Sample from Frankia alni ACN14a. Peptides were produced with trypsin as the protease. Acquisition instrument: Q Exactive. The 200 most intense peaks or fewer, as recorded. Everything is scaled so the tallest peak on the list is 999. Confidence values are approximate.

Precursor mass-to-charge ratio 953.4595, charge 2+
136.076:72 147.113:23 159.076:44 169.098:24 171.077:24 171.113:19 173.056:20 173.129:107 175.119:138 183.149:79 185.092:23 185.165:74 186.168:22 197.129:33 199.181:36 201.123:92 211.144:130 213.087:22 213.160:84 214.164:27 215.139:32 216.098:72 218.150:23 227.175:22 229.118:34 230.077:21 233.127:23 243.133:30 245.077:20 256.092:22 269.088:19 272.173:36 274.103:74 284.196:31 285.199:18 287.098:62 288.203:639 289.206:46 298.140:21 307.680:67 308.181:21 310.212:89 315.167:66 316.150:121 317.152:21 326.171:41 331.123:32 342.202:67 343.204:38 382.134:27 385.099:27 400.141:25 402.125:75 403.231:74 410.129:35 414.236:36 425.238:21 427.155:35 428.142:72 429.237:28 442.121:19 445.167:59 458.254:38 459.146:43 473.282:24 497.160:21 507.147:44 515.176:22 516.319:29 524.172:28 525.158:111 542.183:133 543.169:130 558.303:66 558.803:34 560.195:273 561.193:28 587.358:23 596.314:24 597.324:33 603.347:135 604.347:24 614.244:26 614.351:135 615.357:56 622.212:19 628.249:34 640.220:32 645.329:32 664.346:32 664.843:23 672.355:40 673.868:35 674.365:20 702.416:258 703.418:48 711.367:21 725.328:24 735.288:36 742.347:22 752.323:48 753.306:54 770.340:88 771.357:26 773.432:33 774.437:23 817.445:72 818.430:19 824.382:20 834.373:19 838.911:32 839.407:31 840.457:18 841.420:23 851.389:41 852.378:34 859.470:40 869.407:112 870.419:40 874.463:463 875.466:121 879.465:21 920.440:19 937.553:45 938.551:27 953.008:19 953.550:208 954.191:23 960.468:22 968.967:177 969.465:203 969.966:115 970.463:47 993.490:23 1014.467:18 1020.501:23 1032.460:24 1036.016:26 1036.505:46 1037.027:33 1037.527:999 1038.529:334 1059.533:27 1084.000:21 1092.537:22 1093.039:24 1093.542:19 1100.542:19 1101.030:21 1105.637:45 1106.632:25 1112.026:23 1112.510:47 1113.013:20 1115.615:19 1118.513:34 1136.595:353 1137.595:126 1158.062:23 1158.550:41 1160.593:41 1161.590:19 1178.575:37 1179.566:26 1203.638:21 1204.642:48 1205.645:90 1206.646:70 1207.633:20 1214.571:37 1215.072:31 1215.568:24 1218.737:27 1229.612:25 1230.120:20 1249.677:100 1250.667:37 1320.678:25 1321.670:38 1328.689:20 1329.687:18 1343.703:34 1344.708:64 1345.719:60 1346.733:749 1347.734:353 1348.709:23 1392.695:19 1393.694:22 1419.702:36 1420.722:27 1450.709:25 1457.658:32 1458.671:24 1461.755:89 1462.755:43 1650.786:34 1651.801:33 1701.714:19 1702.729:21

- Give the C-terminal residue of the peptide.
  The residue is arginine (R).

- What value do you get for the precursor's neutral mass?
  That works out to 1904.904 Da: (m/z − 1.00728) × 2.

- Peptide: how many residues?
  Peptide length = 18 residues.

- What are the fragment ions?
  [(175.119, "y1"), (288.203, "y2"), (403.231, "y3"), (516.319, "y4"), (603.347, "y5"), (702.416, "y6"), (817.445, "y7"), (874.463, "y8"), (1037.527, "y9"), (1136.595, "y10"), (1249.677, "y11"), (1346.733, "y12"), (673.868, "y12 2+"), (1461.755, "y13"), (159.076, "b2"), (274.103, "b3"), (331.123, "b4"), (445.167, "b5"), (560.195, "b6"), (770.340, "b8"), (869.407, "b9"), (1032.460, "b10"), (1020.501, "y9-NH3"), (256.092, "b3-H2O"), (427.155, "b5-H2O"), (428.142, "b5-NH3"), (542.183, "b6-H2O"), (543.169, "b6-NH3"), (640.220, "b7-NH3"), (752.323, "b8-H2O"), (753.306, "b8-NH3"), (851.389, "b9-H2O"), (852.378, "b9-NH3"), (1014.467, "b10-H2O"), (173.056, "internal GD"), (173.129, "internal SI-CO"), (183.149, "internal PL-CO"), (185.092, "internal DP-CO"), (185.165, "internal LV-CO"), (201.123, "internal SI"), (211.144, "internal PL"), (213.087, "internal DP"), (213.160, "internal LV"), (229.118, "internal ID"), (230.077, "internal ND"), (287.098, "internal DGN"), (298.140, "internal SID-H2O"), (310.212, "internal PLV"), (316.150, "internal SID"), (326.171, "internal DPL"), (342.202, "internal IDL"), (402.125, "internal DGND"), (425.238, "internal DPLV"), (429.237, "internal SIDL"), (645.329, "internal PLVYGD"), (136.076, "imm. Y"), (186.168, "internal LV-CO isotope"), (214.164, "internal LV isotope"), (289.206, "y2 isotope"), (317.152, "internal SID isotope"), (561.193, "b6 isotope"), (604.347, "y5 isotope"), (674.365, "y12 2+ isotope"), (703.418, "y6 isotope"), (875.466, "y8 isotope"), (1038.529, "y9 isotope"), (1137.595, "y10 isotope"), (1347.734, "y12 isotope"), (1462.755, "y13 isotope")]

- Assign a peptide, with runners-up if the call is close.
  TGDGNDPLVYGDVSIDLR
Probability correct: 0.99
Other candidates: none

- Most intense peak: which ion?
  Assignment for m/z 1037.527: y9, i.e. the last 9 residues (YGDVSIDLR), charge 1+.

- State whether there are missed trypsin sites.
  No missed cleavages.

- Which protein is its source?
  Two-component system response regulator (FRAAL6583, Q0RBI0), residues 101 to 118.